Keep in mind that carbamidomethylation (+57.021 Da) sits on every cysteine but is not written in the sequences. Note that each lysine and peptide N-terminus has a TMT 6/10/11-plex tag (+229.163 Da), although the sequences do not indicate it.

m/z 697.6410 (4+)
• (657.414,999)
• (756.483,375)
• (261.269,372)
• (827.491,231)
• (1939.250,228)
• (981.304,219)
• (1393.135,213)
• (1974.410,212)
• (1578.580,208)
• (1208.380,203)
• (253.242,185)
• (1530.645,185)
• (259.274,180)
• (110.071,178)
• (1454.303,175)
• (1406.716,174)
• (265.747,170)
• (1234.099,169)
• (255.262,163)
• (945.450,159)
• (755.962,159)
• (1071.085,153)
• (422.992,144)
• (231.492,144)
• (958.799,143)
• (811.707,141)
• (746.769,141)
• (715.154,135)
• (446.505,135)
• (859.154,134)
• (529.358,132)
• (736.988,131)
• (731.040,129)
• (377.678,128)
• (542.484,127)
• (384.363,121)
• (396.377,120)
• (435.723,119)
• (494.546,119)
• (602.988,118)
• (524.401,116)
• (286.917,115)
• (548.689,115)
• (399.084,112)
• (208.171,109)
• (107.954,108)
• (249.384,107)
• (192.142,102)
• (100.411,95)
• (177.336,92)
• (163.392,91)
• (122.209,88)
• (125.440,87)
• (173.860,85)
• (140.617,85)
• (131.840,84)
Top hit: ISVAGVTSGNVDYVANAIHQVSK, 0.60; else other, 0.40
Observed mass: 2786.535 Da
What each peak is: {"827.491": "y5", "529.358": "b3", "657.414": "b5", "756.483": "b6", "110.071": "Imm-H"}

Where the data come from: This sample is of Mytilus galloprovincialis origin. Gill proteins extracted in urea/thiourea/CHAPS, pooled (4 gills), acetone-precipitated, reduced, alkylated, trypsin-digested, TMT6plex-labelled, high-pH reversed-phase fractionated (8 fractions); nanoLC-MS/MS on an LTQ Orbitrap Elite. Protease for the digest: trypsin. Acquisition instrument: LTQ Orbitrap Elite.